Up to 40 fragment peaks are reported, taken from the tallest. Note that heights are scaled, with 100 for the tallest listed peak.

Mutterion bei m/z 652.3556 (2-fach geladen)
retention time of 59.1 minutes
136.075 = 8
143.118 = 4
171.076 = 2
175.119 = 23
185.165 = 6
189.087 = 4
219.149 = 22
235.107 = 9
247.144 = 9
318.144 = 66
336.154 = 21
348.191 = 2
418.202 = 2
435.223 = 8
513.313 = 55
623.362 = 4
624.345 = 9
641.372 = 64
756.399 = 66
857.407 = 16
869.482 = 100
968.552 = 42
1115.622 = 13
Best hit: STFVLDQPGLAR
Estimated probability: 0.99
PTMs: none
Chemical formula: C58H94N16O18
Precursor error: +2.6 ppm
Share of listed intensity explained: 91%
Backbone bonds with an ion: 7 of 11
Residues the ladder does not order: S1-T2, P8-A11
Peaks accounted for: 175.119 = y1, 513.313 = y5, 641.372 = y6, 756.399 = y7, 869.482 = y8, 968.552 = y9, 1115.622 = y10, 189.087 = b2, 336.154 = b3, 435.223 = b4, 624.345 = y6-17, 171.076 = b2-18, 318.144 = b3-18, 219.149 = internal FV-28, 247.144 = internal FV, 348.191 = internal TFV

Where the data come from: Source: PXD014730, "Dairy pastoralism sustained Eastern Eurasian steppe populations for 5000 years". Sample details: organism: Homo sapiens (ancient); material: dental calculus; extract: demineralized, SP3 protein extraction. Proteins were cut into peptides with trypsin. Measurements were performed with Q Exactive as the instrument.